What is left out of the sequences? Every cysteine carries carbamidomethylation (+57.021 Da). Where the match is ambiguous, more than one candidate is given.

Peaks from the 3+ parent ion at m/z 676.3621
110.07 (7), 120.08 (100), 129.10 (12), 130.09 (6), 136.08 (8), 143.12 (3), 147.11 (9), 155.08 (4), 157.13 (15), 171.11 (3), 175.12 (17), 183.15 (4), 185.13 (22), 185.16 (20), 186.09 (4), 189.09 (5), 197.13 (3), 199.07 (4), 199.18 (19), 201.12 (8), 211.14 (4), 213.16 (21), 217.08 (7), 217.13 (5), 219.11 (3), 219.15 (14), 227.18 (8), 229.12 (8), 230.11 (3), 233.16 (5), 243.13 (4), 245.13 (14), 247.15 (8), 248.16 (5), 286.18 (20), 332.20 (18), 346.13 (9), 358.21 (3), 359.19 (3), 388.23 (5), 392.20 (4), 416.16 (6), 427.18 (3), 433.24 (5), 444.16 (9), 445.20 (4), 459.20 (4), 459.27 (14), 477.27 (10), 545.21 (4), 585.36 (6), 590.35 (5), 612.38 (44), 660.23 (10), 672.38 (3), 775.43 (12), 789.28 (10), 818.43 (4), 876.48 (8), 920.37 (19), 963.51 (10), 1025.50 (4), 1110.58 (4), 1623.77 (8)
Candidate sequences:
- LLSEEVFVFSTGQLTQTK 99%
Mods: none; Formula: C92H147N21O30; Calculated mass: 2026.0623 Da; Intensity explained: 35%; Bonds covered: 10 of 17; Residues whose order the peaks leave open: S3-F7, G12-Q13, T15-Q16
Peak identities: 120.08 = immonium F | 129.10 = y1-H2O | 130.09 = y1-NH3 | 147.11 = y1 | 199.18 = a2 | 227.18 = b2 | 248.16 = y2 | 346.13 = int(SEE) | 358.21 = y3-H2O | 359.19 = y3-NH3 | 477.27 = y4 | 590.35 = y5 | 775.43 = y7 | 818.43 = b7 | 876.48 = y8 | 963.51 = y9 | 1110.58 = y10

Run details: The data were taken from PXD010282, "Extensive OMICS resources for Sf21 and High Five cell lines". The study's record names Spodoptera frugiperda and Trichoplusia ni. Experimental condition: strain: Sf21; material: cells; extract: tryptic peptides, high pH reversed-phase prefractionated; method: MaxQuant Andromeda peak list, HCD FTMS. Digestion protease: trypsin. The software merged each recognised isotope cluster into one peak at charge 1.